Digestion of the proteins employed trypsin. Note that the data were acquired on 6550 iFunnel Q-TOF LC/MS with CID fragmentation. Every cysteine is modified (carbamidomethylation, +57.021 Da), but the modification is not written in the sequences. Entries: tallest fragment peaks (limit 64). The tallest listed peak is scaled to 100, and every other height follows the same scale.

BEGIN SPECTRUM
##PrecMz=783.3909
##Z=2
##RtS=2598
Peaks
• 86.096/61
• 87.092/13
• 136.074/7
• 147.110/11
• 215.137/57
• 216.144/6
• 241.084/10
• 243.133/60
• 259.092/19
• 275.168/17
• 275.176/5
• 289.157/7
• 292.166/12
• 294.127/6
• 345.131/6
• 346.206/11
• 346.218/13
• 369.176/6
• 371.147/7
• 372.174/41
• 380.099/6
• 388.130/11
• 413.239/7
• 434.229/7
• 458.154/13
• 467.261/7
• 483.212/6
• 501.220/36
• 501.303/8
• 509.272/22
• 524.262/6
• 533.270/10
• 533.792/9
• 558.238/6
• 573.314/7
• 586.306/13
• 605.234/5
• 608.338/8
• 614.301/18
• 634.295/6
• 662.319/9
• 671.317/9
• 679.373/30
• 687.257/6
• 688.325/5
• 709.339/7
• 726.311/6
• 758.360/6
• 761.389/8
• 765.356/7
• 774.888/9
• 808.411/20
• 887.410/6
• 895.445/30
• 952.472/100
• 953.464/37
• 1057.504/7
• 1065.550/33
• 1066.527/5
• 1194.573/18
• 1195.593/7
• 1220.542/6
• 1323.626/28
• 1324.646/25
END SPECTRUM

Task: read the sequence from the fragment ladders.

The precursor, m/z 783.3909 with charge state 2+, has neutral mass 1564.767 Da.

Stepping through the y ions from the C-terminus, beginning from water plus a proton (19.018):
y1 147.110: +128.092 = K
y ion 275.168: +128.058 = a gap consistent with Q, or A + G
y ion 346.206: +71.038 = A
y ion 509.272: +163.066 = Y
y ion 608.338: +99.066 = V
y ion 679.373: +71.035 = A
y ion 808.411: +129.038 = E
y ion 895.445: +87.034 = S
y ion 952.472: +57.027 = G
y ion 1065.550: +113.078 = L/I
y ion 1194.573: +129.023 = E
y ion 1323.626: +129.053 = E
Last y ion to whole peptide (MH+): 242.15 = a gap consistent with K + N

b ladder, starting at 1.007 for a proton, read from the N-terminus:
b2 243.133: +242.126 = a gap consistent with E + L/I, or K + N
b3 372.174: +129.041 = E
b4 501.220: +129.046 = E
b5 614.301: +113.081 = L/I
b6 671.317: +57.016 = G
b7 758.360: +87.043 = S
b8 887.410: +129.050 = E
b10 1057.504: +170.094 = a gap consistent with A + V, or G + L/I

These singly charged ions give only part of the sequence: (242.126 Da)EELGSEAVYA(128.058 Da)K. L stands for leucine or isoleucine, which have the same mass.

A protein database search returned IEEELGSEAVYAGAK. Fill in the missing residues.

The gap of 242.126 is IE, calculated 242.127.
The gap of 128.058 is GA, calculated 128.059.
Whole peptide: calculated 1564.762 Da, measured 1564.767.

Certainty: almost certain
Fragment annotation: 86.096 imm(L/I), 136.074 imm(Y), 147.110 y1, 215.137 a2, 243.133 b2, 259.092 EE internal, 275.168 y3, 346.206 y4, 372.174 b3, 388.130 EEE internal, 483.212 b4-18, 501.220 b4, 509.272 y5, 533.270 y11^2, 586.306 a5, 608.338 y6, 614.301 b5, 662.319 y13^2, 671.317 b6, 679.373 y7, 758.360 b7, 774.888 prec-17^2, 808.411 y8, 887.410 b8, 895.445 y9, 952.472 y10, 1057.504 b10, 1065.550 y11, 1194.573 y12, 1220.542 b11, 1323.626 y13